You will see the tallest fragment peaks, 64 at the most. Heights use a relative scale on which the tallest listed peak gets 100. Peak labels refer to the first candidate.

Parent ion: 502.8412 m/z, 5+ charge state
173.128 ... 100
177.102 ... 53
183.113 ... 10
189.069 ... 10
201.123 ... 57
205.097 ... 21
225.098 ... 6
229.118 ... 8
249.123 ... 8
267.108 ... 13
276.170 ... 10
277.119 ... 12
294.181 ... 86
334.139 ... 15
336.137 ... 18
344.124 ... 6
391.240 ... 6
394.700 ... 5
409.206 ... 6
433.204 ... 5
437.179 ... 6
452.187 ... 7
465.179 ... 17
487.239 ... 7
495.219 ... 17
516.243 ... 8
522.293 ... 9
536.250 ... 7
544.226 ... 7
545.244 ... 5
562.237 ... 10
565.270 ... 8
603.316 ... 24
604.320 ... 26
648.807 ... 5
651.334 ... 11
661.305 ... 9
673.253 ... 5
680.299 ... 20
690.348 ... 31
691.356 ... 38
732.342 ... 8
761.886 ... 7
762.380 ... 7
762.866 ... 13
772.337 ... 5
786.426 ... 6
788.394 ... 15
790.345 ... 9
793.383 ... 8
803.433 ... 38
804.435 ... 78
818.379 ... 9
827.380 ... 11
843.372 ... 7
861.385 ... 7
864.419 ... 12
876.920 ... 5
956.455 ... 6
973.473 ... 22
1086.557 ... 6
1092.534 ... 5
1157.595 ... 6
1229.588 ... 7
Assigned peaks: 294.181 -> y2, 409.206 -> y3, 522.293 -> y4, 651.334 -> y5, 788.394 -> y6, 394.700 -> y6++, 973.473 -> y8, 487.239 -> y8++, 1086.557 -> y9, 1157.595 -> y10, 761.886 -> y13++, 189.069 -> b2, 336.137 -> b3, 465.179 -> b4, 276.170 -> y2-H2O, 956.455 -> y8-NH3, 334.139 -> GFE internal, 452.187 -> GQHE internal, 495.219 -> HEID internal
Peptide: MGFEVEASHHEVAIGQHEIDFK
Estimated confidence: very strong, 99%
Not ruled out: none found
Molecular formula: C111H164N30O35S | Calculated mass: 2509.1696 Da | Precursor mass error: +0.0 ppm | Matched intensity: 27% | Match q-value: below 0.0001 | Protein: Glutamine synthetase (glnA, A0AAX1K149) | Position in protein: 180-201 | Taxon: Streptococcus mutans | Order taken from the database: M1-G2, V5-H9, H10-V12, G15-Q16, F21-K22
Apparently also in the isolation window: SLLSPDMLK, 2+, precursor 502.28. Ions: 201.123 -> b2, 391.240 -> y3, 603.316 -> y5, 690.348 -> y6, 803.433 -> y7

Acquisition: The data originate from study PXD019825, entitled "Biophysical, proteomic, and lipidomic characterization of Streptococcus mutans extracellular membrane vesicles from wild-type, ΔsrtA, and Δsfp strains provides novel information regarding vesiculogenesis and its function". The sample under study is from Streptococcus mutans serotype C. Recorded for this sample: material: cytoplasmic membrane; medium: Terleckyj defined medium; genotype: wild type. Protease: trypsin. Tandem mass spectra were obtained on Q Exactive HF.